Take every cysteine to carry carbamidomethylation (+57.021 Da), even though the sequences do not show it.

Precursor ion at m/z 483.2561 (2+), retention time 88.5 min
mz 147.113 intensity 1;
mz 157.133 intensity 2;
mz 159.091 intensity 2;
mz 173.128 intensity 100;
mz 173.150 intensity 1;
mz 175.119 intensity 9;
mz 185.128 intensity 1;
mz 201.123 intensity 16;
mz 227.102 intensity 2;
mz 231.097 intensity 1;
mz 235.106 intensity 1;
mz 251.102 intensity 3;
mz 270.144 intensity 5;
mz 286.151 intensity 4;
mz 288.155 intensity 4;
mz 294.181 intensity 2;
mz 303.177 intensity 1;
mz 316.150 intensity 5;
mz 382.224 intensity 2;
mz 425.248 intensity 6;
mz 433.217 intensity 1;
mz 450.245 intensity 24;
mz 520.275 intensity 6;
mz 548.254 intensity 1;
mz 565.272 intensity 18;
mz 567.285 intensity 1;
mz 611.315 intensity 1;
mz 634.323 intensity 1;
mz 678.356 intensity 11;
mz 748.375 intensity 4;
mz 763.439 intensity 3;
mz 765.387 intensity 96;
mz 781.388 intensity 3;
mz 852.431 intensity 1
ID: SISLDFQR (confidence 0.99)
Modified residues: none
Monoisotopic mass: 964.4978 Da
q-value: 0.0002
Neutral mass: 964.498 Da
Interpreted peaks: 173.128 is a2, 175.119 is y1, 201.123 is b2, 270.144 is b3-18, 286.151 is y2-17, 288.155 is b3, 303.177 is y2, 316.150 is int SLD, 433.217 is y3-17, 450.245 is y3, 565.272 is y4, 678.356 is y5, 765.387 is y6

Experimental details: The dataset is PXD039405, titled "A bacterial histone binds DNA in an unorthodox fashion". Sample details: organism: Bdellovibrio bacteriovorus; material: cells; extract: whole cell extract; method: Q Exactive, HCD, 120 min gradient. Digestion enzyme: trypsin. Peptides were fragmented with HCD.